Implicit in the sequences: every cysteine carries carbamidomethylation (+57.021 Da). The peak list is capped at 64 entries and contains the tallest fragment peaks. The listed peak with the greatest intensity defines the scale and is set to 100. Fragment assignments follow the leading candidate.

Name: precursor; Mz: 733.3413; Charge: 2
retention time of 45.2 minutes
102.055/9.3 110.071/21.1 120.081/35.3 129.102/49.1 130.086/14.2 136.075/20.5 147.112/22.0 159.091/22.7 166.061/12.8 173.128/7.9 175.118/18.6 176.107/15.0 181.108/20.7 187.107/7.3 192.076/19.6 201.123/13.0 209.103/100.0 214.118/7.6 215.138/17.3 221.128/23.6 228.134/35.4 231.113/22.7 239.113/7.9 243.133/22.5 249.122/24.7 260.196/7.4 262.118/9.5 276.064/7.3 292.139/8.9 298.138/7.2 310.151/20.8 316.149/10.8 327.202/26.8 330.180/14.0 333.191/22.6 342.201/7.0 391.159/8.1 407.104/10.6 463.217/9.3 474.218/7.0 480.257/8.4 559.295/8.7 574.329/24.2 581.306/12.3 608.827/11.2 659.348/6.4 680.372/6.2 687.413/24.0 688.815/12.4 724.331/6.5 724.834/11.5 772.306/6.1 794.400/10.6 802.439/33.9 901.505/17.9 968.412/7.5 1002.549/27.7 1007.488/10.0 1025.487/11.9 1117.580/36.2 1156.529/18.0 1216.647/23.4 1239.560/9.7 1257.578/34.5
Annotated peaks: 102.055 -> immonium E, 110.071 -> immonium H, 120.081 -> immonium F, 129.102 -> y(1)-H2O, 130.086 -> y(1)-NH3, 147.112 -> y(1), 159.091 -> immonium W, 181.108 -> a(2), 209.103 -> b(2), 292.139 -> b(3)-H2O, 298.138 -> internal DVT-H2O, 310.151 -> b(3), 316.149 -> internal DVT, 333.191 -> y(2), 463.217 -> internal DVTF, 480.257 -> y(3), 581.306 -> y(4), 680.372 -> y(5), 688.815 -> y(11)-H2O++, 724.331 -> precursor-H2O++, 968.412 -> b(9)-H2O, 1007.488 -> y(8)-H2O, 1025.487 -> y(8), 1156.529 -> y(9), 1239.560 -> y(10)-H2O, 1257.578 -> y(10)
Proposed peptides:
1) AHTMTEDVTFWK, 0.99
Chemical formula: C66H96N16O20S
Monoisotopic mass: 1464.6708 Da
Precursor error: -1.8 ppm
Bond coverage: 8 of 11

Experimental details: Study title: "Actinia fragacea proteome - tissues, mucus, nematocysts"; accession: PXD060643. The sample comes from Actinia fragacea. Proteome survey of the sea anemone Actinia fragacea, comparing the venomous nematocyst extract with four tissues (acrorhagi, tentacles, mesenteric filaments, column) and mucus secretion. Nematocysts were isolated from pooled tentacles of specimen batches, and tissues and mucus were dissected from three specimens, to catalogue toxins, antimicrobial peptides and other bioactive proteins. The proteins had been digested by trypsin. Spectrometer: Q Exactive HF.